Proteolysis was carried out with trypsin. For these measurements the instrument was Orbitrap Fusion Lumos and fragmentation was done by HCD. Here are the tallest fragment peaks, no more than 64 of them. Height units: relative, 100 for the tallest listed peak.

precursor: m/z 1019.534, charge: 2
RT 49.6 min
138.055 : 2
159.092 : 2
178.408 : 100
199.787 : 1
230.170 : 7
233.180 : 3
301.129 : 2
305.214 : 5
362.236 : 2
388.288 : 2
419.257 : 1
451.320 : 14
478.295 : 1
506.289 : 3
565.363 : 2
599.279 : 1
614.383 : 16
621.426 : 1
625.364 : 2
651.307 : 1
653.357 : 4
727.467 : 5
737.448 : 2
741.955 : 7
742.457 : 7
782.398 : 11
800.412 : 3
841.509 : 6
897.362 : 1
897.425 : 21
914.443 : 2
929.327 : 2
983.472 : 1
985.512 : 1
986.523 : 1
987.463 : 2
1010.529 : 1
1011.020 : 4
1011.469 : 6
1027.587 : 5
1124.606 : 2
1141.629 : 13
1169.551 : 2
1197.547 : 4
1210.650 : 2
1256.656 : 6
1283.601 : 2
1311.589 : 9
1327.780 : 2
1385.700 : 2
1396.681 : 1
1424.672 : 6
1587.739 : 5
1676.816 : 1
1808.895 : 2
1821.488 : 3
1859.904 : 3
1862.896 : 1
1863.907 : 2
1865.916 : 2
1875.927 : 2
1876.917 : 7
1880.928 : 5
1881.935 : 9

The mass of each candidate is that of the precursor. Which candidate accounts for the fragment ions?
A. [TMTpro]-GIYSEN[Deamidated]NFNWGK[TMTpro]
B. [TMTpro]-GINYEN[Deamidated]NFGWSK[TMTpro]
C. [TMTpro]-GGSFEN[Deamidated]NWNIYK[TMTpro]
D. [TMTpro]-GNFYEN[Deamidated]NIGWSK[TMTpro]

C fits best.

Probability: 0.99
Identified fragments:
159.09,immonium W
301.13,internal NW
305.21,cleaved tag
362.24,b1
419.26,b2
451.32,y1
478.30,a3
506.29,b3
614.38,y2
625.36,a4
653.36,b4
727.47,y3
782.40,b5
841.51,y4
897.43,b6
983.47,a7
1010.53,prec-H2O^2
1011.02,prec-NH3^2
1011.47,b7
1027.59,y5
1124.61,y6-NH3
1141.63,y6
1169.55,a8
1197.55,b8
1256.66,y7
1283.60,a9
1311.59,b9
1385.70,y8
1396.68,a10
1424.67,b10
1587.74,b11
1676.82,y11